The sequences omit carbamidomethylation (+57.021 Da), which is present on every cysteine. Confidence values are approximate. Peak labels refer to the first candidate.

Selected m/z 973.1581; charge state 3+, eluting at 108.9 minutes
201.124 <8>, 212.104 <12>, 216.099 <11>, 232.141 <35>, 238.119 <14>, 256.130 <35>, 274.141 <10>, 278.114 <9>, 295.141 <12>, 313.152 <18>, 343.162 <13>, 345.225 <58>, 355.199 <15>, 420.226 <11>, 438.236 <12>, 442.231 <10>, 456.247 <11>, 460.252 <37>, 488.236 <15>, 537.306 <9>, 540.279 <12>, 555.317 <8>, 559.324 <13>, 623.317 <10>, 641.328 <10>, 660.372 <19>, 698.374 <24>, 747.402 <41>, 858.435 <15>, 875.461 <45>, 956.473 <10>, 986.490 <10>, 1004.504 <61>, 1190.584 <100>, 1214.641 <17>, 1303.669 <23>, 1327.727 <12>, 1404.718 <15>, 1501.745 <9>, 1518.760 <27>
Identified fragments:
internal SI: 201.124
internal PN: 212.104
internal NT: 216.099
y2: 232.141
b3-H2O: 256.130
b3: 274.141
internal TPN-H2O: 295.141
internal TPN: 313.152
y3: 345.225
b4-H2O: 355.199
y8^2+: 438.236
b5-H2O: 442.231
y4: 460.252
internal PNTLN: 540.279
b6-H2O: 555.317
y5: 559.324
internal PNTLNT: 641.328
y6: 660.372
y7: 747.402
y8-NH3: 858.435
y8: 875.461
b11-H2O: 956.473
y9-H2O: 986.490
y9: 1004.504
y10: 1190.584
y11: 1303.669
y12: 1404.718
y13-NH3: 1501.745
y13: 1518.760
Peptide call: VSSVSIEGGGTPNTLNTLWEQSTVDLGR, 90%
Formula: C124H201N35O46
Calculated monoisotopic mass: 2916.4465 Da
Error: +2.0 ppm
Intensity explained: 83%
Cleavages seen: 13 of 27
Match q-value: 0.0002

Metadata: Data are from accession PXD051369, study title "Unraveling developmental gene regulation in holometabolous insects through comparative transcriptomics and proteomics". Origin (species): Bombyx mori. Sample details: material: whole animal; time: pupa, day 3 post-pupation; stage: pupa. Digestion was done with trypsin. Instrument: Orbitrap Exploris 480; fragmentation: HCD.